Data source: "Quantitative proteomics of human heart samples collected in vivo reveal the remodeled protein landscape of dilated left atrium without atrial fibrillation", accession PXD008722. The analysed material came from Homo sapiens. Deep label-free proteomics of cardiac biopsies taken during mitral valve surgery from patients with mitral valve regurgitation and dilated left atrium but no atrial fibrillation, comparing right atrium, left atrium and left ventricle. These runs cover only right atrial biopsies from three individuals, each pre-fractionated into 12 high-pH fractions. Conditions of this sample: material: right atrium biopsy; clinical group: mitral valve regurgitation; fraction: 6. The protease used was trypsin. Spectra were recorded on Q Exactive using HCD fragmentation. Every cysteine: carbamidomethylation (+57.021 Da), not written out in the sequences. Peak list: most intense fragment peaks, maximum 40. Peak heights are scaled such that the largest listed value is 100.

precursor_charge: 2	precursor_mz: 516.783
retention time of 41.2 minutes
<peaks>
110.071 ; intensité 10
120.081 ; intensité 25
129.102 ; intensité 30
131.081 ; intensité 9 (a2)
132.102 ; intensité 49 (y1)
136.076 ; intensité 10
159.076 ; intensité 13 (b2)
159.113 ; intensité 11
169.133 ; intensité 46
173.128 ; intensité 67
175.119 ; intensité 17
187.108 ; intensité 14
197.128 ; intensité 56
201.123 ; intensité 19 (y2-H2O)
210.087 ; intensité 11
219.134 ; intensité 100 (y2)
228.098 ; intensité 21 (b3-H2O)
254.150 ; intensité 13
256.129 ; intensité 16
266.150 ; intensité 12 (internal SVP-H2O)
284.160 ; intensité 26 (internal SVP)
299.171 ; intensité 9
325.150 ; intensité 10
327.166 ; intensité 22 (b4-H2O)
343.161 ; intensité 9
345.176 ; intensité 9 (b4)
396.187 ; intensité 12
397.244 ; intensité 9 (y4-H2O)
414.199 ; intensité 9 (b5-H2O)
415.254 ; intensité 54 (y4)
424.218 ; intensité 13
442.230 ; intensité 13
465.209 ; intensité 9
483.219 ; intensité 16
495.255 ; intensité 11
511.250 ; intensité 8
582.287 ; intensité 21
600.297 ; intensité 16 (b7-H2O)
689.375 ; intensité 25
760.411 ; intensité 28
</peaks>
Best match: ASSVSSVPVSI (confidence 99%)
Modified residues: none; Monoisotopic mass: 1031.5499 Da; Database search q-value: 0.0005; Protein: Kelch-like protein 31 (KLHL31, Q9H511); Taxon: Homo sapiens; Order taken from the database: A1-S2, S3-V4, S5-V7, P8-V9